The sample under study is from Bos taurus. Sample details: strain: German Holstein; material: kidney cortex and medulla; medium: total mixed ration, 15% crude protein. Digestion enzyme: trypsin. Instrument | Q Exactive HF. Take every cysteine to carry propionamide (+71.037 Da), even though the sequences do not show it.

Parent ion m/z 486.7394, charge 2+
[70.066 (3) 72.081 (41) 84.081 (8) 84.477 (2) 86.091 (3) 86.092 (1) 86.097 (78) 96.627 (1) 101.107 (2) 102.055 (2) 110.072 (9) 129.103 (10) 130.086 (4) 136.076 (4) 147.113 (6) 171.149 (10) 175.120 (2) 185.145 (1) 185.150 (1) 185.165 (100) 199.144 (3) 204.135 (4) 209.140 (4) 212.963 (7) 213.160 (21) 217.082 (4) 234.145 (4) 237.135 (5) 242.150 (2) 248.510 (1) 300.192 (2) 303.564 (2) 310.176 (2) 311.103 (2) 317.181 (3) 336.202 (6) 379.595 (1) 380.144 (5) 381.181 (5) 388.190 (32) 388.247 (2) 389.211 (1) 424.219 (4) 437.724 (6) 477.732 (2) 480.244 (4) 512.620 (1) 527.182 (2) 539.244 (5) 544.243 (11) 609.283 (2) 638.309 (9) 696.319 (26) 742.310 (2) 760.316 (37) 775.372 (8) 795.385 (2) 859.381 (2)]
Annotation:
147.113,y1 +K
234.145,y2 +S
381.181,y3 +M(+15.99)
544.243,y4 +Y
760.316,y6 +SE
859.381,y7 +V
213.160,b2 +LV
300.192,b3 +S
129.103,y1-H2O
130.086,y1-NH3
317.181,y3-CH4SO
480.244,y4-CH4SO
609.283,y5-CH4SO
696.319,y6-CH4SO
742.310,y6-H2O
795.385,y7-CH4SO
185.165,a2
477.732,p-H2O(2+)
217.082,internal-SE
380.144,internal-SEY
527.182,internal-SEYM(+15.99)
72.081,imm V
84.081,imm K-NH3
86.097,imm L/I
101.107,imm K
102.055,imm E
136.076,imm Y
Putative IDs: {"LVSEYM(+15.99)SK": "99%"}
Elemental formula: C42H69N9O15S
Calculated monoisotopic mass: 971.4634 Da
Precursor error: +0.9 ppm
Bonds covered: 7 of 7
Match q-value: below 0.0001
Source protein: Alcohol dehydrogenase class-3 (ADH5, Q3ZC42)
Location: 331-338